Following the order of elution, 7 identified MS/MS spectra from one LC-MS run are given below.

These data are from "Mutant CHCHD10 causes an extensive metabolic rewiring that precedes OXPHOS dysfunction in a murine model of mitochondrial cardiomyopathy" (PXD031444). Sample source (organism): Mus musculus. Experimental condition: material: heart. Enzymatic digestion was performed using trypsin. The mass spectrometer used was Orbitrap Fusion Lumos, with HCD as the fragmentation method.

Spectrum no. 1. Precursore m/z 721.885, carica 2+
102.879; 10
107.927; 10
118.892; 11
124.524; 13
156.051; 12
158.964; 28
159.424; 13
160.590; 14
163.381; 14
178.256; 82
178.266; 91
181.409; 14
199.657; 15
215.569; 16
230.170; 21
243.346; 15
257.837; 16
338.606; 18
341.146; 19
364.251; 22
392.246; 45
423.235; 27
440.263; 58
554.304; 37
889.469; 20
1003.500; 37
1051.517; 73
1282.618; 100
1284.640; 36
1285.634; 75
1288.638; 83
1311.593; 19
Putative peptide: [+304.2071]-SPSSPENPPAR (0.90)
Measured neutral mass: 1441.755 Da
Peak assignments: 341.146: internal-PEN, 364.251: a(1), 392.246: b(1), 423.235: y(4)-NH3, 440.263: y(4), 554.304: y(5), 1003.500: b(7), 1051.517: y(10)

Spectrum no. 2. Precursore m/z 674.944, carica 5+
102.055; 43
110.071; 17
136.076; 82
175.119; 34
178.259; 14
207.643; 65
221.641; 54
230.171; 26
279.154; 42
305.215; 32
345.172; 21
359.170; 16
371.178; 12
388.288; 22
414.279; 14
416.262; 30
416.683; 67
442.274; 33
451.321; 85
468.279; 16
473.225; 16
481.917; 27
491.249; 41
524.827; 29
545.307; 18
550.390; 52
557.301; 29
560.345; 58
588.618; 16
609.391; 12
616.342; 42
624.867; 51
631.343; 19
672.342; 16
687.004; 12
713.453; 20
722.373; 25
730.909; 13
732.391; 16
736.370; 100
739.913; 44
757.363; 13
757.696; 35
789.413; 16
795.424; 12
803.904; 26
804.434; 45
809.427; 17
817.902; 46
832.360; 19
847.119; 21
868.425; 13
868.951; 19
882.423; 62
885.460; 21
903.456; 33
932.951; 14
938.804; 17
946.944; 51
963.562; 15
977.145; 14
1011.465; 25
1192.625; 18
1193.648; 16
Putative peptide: [+304.2071]-HDC[+57.0215]DLLREQYEEETEAK[+304.2071]AELQR (0.99)
Measured neutral mass: 3369.684 Da
Peak assignments: 102.055: imm(E), 110.071: imm(H), 136.076: imm(Y), 175.119: y(1), 221.641: b(1)++, 279.154: b(2)++, 305.215: whole tag, 359.170: b(3)++, 414.279: a(1), 416.262: y(3), 416.683: b(4)++, 442.274: b(1), 473.225: b(5)++, 491.249: b(9)+++, 524.827: y(6)++, 545.307: y(4), 557.301: b(2), 560.345: y(7)++, 588.618: b(11)+++, 616.342: y(5), 624.867: y(8)++, 672.342: b(8)++, 730.909: y(10)-H2O++, 736.370: b(9)++, 739.913: y(10)++, 795.424: y(11)-H2O++, 804.434: y(11)++, 809.427: y(17)+++, 817.902: b(10)++, 832.360: b(4), 847.119: y(18)+++, 868.951: y(12)++, 882.423: b(11)++, 885.460: y(19)+++, 938.804: y(20)+++, 946.944: b(12)++, 977.145: y(21)+++, 1011.465: b(13)++

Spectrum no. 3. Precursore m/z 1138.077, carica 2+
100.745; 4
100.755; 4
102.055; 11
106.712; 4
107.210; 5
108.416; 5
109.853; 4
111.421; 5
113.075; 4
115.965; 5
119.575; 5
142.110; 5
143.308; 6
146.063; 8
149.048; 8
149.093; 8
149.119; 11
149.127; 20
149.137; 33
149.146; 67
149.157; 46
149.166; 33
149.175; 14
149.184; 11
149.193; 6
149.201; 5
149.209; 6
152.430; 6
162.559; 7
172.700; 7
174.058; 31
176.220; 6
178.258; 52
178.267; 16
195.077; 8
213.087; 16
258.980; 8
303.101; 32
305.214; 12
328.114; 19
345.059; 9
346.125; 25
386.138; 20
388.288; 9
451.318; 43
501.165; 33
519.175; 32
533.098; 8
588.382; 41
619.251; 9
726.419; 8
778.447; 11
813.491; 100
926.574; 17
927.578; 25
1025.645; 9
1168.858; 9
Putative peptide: [+42.0106]-METDVTSDTVEVLPQHK[+304.2071] (0.99)
Measured neutral mass: 2274.139 Da
Peak assignments: 102.055: imm(E), 146.063: a(1), 174.058: b(1), 303.101: b(2), 305.214: whole tag, 328.114: internal-ETD-H2O, 346.125: internal-ETD, 386.138: b(3)-H2O, 451.318: y(1), 501.165: b(4)-H2O, 519.175: b(4), 588.382: y(2), 726.419: y(10)-H2O++, 813.491: y(4), 926.574: y(5), 1025.645: y(6)

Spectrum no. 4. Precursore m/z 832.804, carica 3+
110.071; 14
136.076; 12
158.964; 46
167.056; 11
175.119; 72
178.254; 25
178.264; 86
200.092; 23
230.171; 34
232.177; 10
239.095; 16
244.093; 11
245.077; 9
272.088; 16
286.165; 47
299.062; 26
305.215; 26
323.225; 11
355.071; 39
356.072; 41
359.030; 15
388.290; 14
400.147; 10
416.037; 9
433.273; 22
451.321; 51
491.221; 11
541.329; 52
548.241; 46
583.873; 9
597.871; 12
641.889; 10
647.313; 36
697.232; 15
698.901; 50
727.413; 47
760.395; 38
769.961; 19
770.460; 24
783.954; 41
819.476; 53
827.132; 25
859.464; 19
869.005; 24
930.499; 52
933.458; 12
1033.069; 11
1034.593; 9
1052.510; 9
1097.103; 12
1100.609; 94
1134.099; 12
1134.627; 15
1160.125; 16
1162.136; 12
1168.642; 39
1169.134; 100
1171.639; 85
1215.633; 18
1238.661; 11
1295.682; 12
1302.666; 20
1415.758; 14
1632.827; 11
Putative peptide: [+304.2071]-QK[+304.2071]SELSDGIAVLVGSNDR (0.99)
Measured neutral mass: 2495.390 Da
Peak assignments: 175.119: y(1), 305.215: whole tag, 433.273: b(1), 491.221: y(4), 541.329: b(4)++, 548.241: y(5), 597.871: b(5)++, 647.313: y(6), 698.901: b(7)++, 727.413: b(8)++, 760.395: y(7), 783.954: b(9)++, 819.476: b(10)++, 827.132: prec-NH3+++, 859.464: y(8), 869.005: b(11)++, 930.499: y(9), 1100.609: y(11), 1215.633: y(12), 1302.666: y(13), 1415.758: y(14)

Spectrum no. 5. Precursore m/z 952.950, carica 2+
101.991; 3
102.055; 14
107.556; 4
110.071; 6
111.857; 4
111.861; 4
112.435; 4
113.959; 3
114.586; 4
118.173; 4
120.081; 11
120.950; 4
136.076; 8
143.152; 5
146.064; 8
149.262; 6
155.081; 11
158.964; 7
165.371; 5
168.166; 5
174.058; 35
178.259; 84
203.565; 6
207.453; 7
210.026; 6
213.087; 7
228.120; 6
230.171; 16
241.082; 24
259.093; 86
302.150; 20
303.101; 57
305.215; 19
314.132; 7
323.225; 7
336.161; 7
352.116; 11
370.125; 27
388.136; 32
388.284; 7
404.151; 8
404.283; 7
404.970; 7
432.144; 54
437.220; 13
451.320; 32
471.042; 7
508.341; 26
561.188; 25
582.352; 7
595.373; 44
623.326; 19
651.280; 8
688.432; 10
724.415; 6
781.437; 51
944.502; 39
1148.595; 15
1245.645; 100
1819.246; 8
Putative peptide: [+42.0106]-MEEEVPGFYGESGK[+304.2071] (0.99)
Measured neutral mass: 1903.885 Da
Peak assignments: 102.055: imm(E), 120.081: imm(F), 136.076: imm(Y), 146.064: a(1), 155.081: internal-PG, 174.058: b(1), 241.082: internal-EE-H2O, 259.093: internal-EE, 302.150: internal-PGF, 303.101: b(2), 305.215: whole tag, 370.125: internal-EEE-H2O, 388.136: internal-EEE, 404.151: a(3), 432.144: b(3), 451.320: y(1), 508.341: y(2), 561.188: b(4), 595.373: y(3), 623.326: y(9)++, 651.280: internal-PGFYGE, 724.415: y(4), 781.437: y(5), 944.502: y(6), 1148.595: y(8), 1245.645: y(9)

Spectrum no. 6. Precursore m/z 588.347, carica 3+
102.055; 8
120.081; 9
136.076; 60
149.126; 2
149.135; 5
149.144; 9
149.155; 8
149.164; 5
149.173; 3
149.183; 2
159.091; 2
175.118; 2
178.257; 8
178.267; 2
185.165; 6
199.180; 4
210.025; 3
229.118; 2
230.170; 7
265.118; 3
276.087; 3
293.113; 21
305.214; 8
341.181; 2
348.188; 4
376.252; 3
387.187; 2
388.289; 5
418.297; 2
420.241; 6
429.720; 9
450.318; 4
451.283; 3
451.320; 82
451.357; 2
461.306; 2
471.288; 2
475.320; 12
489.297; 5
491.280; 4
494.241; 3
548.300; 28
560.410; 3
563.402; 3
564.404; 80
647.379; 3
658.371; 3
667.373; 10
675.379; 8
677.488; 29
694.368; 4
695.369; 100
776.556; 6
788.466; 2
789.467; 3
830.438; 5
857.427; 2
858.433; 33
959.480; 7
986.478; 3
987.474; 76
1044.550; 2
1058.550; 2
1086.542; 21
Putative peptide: [+304.2071]-DAGFYEVILK[+304.2071] (0.99)
Measured neutral mass: 1762.019 Da
Peak assignments: 102.055: imm(E), 120.081: imm(F), 136.076: imm(Y), 229.118: internal-EV, 265.118: internal-YE-CO, 293.113: internal-YE, 305.214: whole tag, 420.241: b(1), 451.320: y(1), 491.280: b(2), 548.300: b(3), 564.404: y(2), 667.373: a(4), 677.488: y(3), 695.369: b(4), 776.556: y(4), 830.438: a(5), 858.433: b(5), 959.480: a(6), 987.474: b(6), 1058.550: a(7), 1086.542: b(7)

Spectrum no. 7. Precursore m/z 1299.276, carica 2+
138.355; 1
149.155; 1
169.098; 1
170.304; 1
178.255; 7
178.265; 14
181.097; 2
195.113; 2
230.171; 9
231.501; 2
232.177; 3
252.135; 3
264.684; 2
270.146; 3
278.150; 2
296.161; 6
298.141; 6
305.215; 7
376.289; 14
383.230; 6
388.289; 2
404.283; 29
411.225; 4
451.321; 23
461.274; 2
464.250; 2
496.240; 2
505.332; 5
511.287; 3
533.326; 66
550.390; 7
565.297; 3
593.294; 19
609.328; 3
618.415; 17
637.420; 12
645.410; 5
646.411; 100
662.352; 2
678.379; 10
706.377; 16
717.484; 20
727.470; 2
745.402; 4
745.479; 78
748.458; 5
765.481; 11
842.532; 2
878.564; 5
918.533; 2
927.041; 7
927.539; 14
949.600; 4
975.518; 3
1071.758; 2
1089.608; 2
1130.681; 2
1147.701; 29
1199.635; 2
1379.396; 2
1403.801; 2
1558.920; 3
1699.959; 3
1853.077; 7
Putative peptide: [+304.2071]-VELVPPTPAEIPTAIQSVK[+304.2071] (0.99)
Measured neutral mass: 2596.537 Da
Peak assignments: 169.098: internal-PA, 195.113: internal-PP, 252.135: internal-TPA-H2O, 270.146: internal-TPA, 278.150: internal-PPT-H2O, 296.161: internal-PPT, 298.141: internal-PAE, 305.215: whole tag, 376.289: a(1), 383.230: internal-IPTA, 404.283: b(1), 411.225: internal-PAEI, 451.321: y(1), 464.250: internal-PPTPA, 496.240: internal-PTPAE, 505.332: a(2), 511.287: internal-PTAIQ, 533.326: b(2), 550.390: y(2), 593.294: internal-PPTPAE, 609.328: internal-PTPAEI, 618.415: a(3), 637.420: y(3), 646.411: b(3), 717.484: a(4), 727.470: b(4)-H2O, 745.479: b(4), 748.458: y(4)-NH3, 765.481: y(4), 842.532: b(5), 878.564: y(5), 918.533: y(15)-NH3++, 927.041: y(15)++, 927.539: y(15)++ M+1, 949.600: y(6), 1130.681: y(8)-NH3, 1147.701: y(8), 1853.077: y(15)